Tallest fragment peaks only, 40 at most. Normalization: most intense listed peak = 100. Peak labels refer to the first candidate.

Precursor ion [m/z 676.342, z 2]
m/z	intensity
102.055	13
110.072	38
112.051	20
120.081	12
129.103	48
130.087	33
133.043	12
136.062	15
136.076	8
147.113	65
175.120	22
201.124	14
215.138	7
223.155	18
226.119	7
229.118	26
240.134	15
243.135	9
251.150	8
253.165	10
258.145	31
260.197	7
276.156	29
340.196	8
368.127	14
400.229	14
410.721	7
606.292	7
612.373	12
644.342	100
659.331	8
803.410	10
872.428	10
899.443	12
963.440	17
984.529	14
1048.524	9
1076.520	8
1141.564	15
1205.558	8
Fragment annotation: 147.113 = y1; 276.156 = y2; 606.292 = y5; 803.410 = b7; 963.440 = b8; 1076.520 = b9; 1205.558 = b10; 129.103 = y1-H2O; 130.087 = y1-NH3; 258.145 = y2-H2O; 253.165 = b2-NH3; 340.196 = b3-NH3; 899.443 = b8-CH4SO; 1141.564 = b10-CH4SO; 1048.524 = a9; 644.342 = prec-CH4SO++; 102.055 = imm(E); 133.043 = imm(C(cam))
Leading candidate: IRSEM(+15.99)IGC(+57.02)IEK (prob. 99%)
Intensity explained: 59% | Source protein: Small ribosomal subunit protein eS1 (rps-3A, P48154) | Position in protein: 162-172 | Protein's organism: Caenorhabditis elegans

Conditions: The study covers Caenorhabditis elegans and Homo sapiens. Protein cleavage by trypsin. Tandem mass spectra were obtained on Q Exactive HF by means of HCD fragmentation.